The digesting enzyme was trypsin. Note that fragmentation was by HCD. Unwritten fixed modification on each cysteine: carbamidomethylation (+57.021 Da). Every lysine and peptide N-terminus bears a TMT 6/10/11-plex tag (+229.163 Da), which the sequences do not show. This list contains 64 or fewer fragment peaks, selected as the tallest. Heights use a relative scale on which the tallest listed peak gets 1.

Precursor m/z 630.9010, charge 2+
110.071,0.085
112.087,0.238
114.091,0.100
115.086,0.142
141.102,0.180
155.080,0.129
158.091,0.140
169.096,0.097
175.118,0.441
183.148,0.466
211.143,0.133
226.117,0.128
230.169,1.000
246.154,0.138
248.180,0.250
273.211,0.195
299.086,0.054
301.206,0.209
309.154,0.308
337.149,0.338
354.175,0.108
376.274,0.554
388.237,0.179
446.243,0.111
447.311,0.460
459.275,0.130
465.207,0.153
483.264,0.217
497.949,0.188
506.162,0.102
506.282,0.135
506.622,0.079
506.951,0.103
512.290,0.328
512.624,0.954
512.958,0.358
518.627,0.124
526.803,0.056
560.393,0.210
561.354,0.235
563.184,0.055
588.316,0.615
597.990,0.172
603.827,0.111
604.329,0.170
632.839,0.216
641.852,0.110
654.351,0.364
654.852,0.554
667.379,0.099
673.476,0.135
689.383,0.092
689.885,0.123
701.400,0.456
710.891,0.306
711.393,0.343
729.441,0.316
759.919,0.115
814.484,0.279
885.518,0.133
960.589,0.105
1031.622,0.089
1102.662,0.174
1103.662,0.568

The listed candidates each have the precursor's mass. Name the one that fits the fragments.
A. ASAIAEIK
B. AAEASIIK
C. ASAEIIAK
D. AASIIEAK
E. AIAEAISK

Option: C; peptide: ASAEIIAK.

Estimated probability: 0.99
Explained peaks: tag ion (230.169); a1 (273.211); b1 (301.206); y1 (376.274); b2 (388.237); y2 (447.311); b3 (459.275); y3 (560.393); b4 (588.316); y4 (673.476); b5 (701.400); b6 (814.484); b7 (885.518); y7 (960.589)